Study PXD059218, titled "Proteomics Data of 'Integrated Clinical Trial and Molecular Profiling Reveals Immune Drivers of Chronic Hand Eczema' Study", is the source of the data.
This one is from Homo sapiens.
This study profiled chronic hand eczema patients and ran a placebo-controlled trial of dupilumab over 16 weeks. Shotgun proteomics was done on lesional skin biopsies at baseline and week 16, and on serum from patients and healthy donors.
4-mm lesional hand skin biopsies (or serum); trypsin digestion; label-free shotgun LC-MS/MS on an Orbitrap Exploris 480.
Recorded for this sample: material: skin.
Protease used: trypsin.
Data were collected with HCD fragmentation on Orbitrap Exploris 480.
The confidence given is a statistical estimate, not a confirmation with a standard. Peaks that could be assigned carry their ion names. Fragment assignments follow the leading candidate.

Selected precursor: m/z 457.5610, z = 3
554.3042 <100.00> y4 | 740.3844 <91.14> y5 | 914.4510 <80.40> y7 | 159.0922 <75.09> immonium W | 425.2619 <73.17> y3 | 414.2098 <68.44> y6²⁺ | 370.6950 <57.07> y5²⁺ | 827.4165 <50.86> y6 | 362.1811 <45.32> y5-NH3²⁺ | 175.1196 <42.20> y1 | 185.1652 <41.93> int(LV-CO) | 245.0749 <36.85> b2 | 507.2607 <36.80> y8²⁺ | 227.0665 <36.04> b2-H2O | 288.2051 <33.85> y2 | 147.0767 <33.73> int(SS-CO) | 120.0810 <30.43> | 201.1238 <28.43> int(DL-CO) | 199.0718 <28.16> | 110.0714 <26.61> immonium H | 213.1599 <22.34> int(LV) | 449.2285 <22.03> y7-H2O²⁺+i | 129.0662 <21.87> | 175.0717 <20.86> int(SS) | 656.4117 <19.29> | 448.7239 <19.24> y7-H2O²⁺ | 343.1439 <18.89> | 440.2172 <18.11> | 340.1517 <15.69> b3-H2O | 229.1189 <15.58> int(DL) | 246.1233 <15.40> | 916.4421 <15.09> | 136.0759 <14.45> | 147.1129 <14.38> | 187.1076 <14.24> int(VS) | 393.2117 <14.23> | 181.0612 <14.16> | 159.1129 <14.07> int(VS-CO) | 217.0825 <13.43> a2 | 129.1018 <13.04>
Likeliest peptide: EDLVSSWEHIR
Reliability: secure, 99%
Not ruled out: none
PTMs: none
Formula: C60H91N17O20
Precursor error: -1.1 ppm
Explained intensity: 82%
Cleavages seen: 9 of 10
Source protein: Spectrin alpha chain, erythrocytic 1 (SPTA1, P02549)
Location: 346-356
Species: Homo sapiens